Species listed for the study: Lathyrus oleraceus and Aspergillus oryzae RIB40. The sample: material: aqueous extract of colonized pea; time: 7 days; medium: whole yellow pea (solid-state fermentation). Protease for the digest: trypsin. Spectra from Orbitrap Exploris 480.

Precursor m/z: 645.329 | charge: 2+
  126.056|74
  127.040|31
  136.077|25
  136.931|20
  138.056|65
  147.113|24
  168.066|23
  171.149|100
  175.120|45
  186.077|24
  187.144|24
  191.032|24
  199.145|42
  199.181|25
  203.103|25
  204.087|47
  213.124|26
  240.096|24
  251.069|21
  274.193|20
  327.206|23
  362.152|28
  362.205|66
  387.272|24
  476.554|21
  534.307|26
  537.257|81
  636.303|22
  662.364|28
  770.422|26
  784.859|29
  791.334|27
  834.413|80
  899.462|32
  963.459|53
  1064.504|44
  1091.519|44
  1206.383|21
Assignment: VVQEGN[Deamidated]GAM[Oxidation]LVR (prob. 0.95)
Mods: deamidation on N6 and oxidation on M9
Theoretical neutral mass: 1288.6445 Da
Bonds covered: 7 of 11
From protein: Profilin (AO090012000870, Q2UBT7)
Species: Aspergillus oryzae
Precursor neutral mass: 1288.643 Da
Residues the ladder does not order: G5-N6, G7-A8, L10-V11
Peak assignments: 171.149 (a2), 175.120 (y1), 199.145 (b2), 327.206 (b3), 387.272 (y3), 534.307 (y4), 537.257 (y10-18(2+)), 662.364 (y6), 770.422 (y8-64), 834.413 (y8), 899.462 (y9-64), 963.459 (y9), 1091.519 (y10)